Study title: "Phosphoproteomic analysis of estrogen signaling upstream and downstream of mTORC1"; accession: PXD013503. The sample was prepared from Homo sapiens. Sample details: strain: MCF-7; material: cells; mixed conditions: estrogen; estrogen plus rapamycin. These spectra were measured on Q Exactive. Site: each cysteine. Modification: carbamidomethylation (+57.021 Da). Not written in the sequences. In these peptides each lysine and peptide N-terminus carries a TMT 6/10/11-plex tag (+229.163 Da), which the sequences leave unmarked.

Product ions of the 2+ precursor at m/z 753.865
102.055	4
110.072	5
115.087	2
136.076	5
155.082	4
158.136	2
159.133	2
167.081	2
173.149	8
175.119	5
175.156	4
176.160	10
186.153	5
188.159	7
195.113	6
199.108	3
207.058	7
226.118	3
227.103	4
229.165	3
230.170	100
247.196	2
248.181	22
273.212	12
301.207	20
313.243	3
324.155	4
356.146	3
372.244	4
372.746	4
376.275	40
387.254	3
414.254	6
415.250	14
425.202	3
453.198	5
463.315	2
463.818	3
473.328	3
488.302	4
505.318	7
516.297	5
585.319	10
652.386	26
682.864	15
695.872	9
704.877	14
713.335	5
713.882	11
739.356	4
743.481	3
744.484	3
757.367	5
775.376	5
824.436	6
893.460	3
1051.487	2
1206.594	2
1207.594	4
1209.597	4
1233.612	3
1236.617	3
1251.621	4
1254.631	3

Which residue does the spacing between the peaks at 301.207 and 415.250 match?
The residue matching the gap of 114.043 is asparagine (N), residue mass 114.043.

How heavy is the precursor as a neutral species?
1505.715 Da. Working: subtract the proton mass 1.00728 from the m/z, then multiply by 2.

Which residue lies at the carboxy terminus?
It is lysine (K).

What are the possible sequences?
ANTS(+79.97)GDFEK
Posterior probability: 0.99

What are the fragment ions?
ion	m/z
Imm-E	102.055
whole tag	230.170
a1	273.212
b1	301.207
y1	376.275
a2	387.254
b2	415.250
a3	488.302
y2	505.318
b3	516.297
b4-H3PO4	585.319
y3	652.386
p-H3PO4(2+)	704.877
b6-H3PO4	757.367
y5	824.436
y6-H3PO4	893.460

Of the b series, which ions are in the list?
b1, b2 and b3.

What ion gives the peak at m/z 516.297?
m/z 516.297 is identified as b3, representing the first 3 residues (ANT), charge 1+.